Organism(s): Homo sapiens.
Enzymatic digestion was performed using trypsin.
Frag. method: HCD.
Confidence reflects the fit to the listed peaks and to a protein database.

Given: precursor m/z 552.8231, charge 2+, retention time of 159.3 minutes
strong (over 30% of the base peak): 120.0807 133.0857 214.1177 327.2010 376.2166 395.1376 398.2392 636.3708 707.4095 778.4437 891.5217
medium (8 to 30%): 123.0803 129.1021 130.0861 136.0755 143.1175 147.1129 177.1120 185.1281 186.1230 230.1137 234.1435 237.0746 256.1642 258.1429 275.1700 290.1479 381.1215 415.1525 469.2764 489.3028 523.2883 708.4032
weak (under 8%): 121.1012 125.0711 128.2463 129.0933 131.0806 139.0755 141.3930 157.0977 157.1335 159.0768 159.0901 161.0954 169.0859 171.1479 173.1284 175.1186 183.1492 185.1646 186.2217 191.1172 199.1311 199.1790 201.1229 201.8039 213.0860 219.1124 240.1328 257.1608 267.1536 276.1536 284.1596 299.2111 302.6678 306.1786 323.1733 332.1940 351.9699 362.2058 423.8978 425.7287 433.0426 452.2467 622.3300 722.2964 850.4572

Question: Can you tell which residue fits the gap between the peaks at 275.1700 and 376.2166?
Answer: Spacing 101.0466 -> threonine (T), residue mass 101.0477.

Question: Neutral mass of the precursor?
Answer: It is 1103.632 Da, since (m/z − 1.00728) × 2 gives that value.

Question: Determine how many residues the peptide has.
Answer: 10 residues.

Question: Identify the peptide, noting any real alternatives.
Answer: (+43.01)-GILAAFLTQK
Certainty: 0.99
Alternative assignments: nothing close

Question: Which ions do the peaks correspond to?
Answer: F immonium (120.08); y1-H2O (129.10); y1-NH3 (130.09); y1 (147.11); int(LA-CO) (157.13); int(LA) (185.13); a2 (186.12); int(AF-CO) (191.12); b2 (214.12); int(AF) (219.11); int(TQ) (230.11); int(LAA) (256.16); y2-H2O (257.16); y2-NH3 (258.14); y2 (275.17); int(AAF) (290.15); a3 (299.21); b3 (327.20); int(AFL) (332.19); int(FLT) (362.21); y3 (376.22); b4 (398.24); b5 (469.28); y4 (489.30); y5 (636.37); y6 (707.41); y7 (778.44); y8 (891.52)

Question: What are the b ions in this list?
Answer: b2, b3, b4 and b5.

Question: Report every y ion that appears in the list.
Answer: y1, y2, y3, y4, y5, y6, y7 and y8.

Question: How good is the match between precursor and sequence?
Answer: The mass error is -2.0 ppm, as the calculated m/z is 552.8242.